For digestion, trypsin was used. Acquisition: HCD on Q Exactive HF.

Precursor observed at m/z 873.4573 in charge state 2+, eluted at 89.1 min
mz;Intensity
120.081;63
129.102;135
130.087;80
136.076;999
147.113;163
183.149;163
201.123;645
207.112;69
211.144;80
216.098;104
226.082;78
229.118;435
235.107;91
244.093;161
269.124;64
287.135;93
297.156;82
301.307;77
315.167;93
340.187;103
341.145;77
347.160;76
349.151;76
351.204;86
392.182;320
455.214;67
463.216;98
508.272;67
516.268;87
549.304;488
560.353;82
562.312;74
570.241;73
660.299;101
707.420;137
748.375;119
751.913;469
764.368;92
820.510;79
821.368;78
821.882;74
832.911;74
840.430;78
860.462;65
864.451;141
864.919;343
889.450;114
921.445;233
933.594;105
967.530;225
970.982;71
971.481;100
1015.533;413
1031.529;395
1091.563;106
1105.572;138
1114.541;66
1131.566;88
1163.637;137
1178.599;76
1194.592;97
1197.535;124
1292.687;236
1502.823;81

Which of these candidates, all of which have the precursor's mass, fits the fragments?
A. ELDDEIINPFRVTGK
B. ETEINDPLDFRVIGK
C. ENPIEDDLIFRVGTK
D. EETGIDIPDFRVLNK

ENPIEDDLIFRVGTK, choice C. Matched b and y ion counts: 3 for A, 1 for B, 11 for C and 1 for D.

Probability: 0.99
Annotation:
imm. F 120.081
y1-H2O 129.102
y1-NH3 130.087
y1 147.113
a2 216.098
b2-H2O 226.082
b2 244.093
internal PIE 340.187
b3 341.145
internal PIED 455.214
y5 560.353
internal PIEDD 570.241
y6 707.420
y13++ 751.913
y7 820.510
parent-H2O++ 864.451
y8 933.594
y10 1163.637
y11 1292.687
y13 1502.823
Apparently also in the isolation window: DLYANTVLSGGTTMYPGIADRM(ox)QK [z=3] - b2 229.118, b3 392.182, b4 463.216, y6 764.368, y9 1031.529, y10 1194.592